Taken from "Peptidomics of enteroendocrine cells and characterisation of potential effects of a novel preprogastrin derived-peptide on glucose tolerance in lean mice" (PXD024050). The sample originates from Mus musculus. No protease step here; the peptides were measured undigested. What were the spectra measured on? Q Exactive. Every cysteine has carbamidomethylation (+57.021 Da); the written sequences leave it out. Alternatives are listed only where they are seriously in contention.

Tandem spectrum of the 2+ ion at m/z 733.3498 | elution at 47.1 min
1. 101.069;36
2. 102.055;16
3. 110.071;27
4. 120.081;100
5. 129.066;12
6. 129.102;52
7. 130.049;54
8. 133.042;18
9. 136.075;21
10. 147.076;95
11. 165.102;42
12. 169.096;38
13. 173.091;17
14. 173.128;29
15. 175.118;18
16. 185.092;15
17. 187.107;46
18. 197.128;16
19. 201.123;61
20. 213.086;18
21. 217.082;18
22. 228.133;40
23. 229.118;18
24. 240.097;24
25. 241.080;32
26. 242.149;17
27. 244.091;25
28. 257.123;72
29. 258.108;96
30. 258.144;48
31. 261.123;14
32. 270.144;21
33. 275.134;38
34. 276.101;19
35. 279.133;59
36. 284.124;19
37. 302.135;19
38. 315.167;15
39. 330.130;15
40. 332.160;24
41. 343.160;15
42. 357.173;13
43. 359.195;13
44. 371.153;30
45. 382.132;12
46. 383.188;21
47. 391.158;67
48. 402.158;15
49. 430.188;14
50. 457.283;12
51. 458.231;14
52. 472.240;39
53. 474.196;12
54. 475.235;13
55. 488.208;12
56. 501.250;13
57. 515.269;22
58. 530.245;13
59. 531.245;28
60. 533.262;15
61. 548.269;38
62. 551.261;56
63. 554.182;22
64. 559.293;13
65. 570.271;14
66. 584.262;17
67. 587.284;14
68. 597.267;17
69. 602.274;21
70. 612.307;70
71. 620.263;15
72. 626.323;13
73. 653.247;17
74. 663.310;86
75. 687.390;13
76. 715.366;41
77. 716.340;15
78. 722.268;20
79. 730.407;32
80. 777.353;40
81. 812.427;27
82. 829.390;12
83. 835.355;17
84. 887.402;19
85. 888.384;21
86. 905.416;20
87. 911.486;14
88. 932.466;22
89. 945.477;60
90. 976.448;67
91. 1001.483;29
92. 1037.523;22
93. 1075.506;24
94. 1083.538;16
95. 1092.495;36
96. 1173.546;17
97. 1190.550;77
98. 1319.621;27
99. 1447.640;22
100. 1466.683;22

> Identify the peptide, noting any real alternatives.
KTNLSSVSDCVQQ
Confidence: very high, 99%

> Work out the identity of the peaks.
mz,ion
258.11,y2-NH3
147.08,y1
257.12,y2-H2O
130.05,y1-NH3
275.13,y2
1092.50,b10
730.41,b7
1319.62,b12
932.47,b9
133.04,imm. C(cam)
835.36,y7
1173.55,b11-H2O
587.28,b11-H2O++
357.17,y3-NH3
129.07,y1-H2O